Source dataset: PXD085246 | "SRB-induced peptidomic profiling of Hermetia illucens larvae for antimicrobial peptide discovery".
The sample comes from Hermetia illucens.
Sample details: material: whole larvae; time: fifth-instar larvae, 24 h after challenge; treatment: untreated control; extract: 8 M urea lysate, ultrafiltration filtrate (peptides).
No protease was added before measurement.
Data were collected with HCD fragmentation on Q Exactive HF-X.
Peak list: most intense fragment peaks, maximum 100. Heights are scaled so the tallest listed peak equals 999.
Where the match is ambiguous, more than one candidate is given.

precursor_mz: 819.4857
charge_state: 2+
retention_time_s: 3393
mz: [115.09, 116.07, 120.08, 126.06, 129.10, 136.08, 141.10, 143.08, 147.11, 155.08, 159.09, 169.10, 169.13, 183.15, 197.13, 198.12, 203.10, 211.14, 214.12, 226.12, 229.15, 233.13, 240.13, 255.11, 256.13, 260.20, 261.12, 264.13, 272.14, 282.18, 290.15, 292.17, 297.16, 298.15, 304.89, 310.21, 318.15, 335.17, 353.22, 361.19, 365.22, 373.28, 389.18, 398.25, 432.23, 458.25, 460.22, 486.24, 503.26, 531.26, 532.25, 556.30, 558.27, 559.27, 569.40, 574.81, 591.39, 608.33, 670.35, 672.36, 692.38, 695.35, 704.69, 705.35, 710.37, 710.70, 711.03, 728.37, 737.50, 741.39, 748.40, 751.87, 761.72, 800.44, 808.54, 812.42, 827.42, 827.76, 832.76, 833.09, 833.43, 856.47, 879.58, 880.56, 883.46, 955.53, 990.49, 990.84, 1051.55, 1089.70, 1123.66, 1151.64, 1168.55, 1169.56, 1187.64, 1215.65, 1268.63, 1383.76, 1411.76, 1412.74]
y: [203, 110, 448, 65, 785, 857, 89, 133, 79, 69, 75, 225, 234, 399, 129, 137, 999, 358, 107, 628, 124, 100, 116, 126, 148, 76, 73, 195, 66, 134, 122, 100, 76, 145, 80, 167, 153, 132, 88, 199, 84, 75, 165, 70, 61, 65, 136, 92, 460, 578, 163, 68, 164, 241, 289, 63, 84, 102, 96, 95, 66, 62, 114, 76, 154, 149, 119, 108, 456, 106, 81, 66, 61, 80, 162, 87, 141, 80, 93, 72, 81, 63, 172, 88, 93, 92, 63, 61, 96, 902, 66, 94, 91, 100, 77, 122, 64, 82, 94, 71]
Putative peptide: AAAYTAPIAAPAPVLLK - confident, 99%
Modified residues: none | Calculated monoisotopic mass: 1636.9552 Da | Residues whose order the peaks leave open: Y4-A6, P7-I8, P11-A12, P13-V14
Fragment annotation: [(115.09, "a2"), (129.10, "y1-H2O"), (136.08, "imm Y"), (143.08, "b2"), (147.11, "y1"), (214.12, "b3"), (240.13, "internal-AAP"), (260.20, "y2"), (282.18, "internal-API"), (310.21, "internal-PVL"), (353.22, "internal-APIA"), (365.22, "internal-PAPV"), (373.28, "y3"), (460.22, "b5-H2O"), (531.26, "b6-H2O"), (569.40, "y5"), (591.39, "internal-PAPVLL"), (737.50, "y7"), (741.39, "b8-H2O"), (808.54, "y8"), (879.58, "y9"), (883.46, "b10-H2O"), (1051.55, "b12-H2O"), (1089.70, "y11")]